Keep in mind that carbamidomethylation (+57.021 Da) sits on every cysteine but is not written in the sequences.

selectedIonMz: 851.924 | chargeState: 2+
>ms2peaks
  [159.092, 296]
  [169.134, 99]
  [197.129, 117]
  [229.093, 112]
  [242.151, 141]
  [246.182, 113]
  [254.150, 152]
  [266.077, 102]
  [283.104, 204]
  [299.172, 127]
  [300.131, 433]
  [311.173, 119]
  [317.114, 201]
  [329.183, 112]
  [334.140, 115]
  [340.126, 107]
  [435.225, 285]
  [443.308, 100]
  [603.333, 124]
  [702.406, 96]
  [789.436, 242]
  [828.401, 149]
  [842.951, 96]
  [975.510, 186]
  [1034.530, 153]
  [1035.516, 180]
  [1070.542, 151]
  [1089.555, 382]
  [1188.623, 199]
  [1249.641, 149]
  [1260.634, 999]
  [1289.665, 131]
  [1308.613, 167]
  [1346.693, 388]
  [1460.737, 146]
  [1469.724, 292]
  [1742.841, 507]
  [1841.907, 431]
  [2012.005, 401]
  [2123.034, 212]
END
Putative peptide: NNQGTVNWSVEDIVK
Confidence in the match: 99%
Modified residues: none
Chemical formula: C73H115N21O26
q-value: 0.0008
Source protein: Importin subunit alpha-1 (Kpna2, P52293)
Location: 69-83
Taxon: Mus musculus
Precursor neutral mass: 1701.833 Da
Residues the ladder does not order: E11-I13, V14-K15
Peak identities: 300.13 internal-NQG, 1346.69 y12, 1089.56 y9, 159.09 immonium W, 789.44 y7, 1188.62 y10, 975.51 y8, 1289.67 y11, 603.33 y5, 246.18 y2, 229.09 b2, 340.13 b3-NH3, 702.41 y6

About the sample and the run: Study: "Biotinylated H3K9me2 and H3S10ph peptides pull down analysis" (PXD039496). The material is from Mus musculus. The sample: strain: EGFP-SSC cell line; material: spermatogonial stem cell lysate; time: 48 h differentiation co-culture; extract: biotin-streptavidin peptide pull-down, on-bead digest. Proteins were subjected to digestion with trypsin. Analysis was carried out on Orbitrap Fusion Lumos. Charge deconvolution was applied to those fragments whose charge was readable.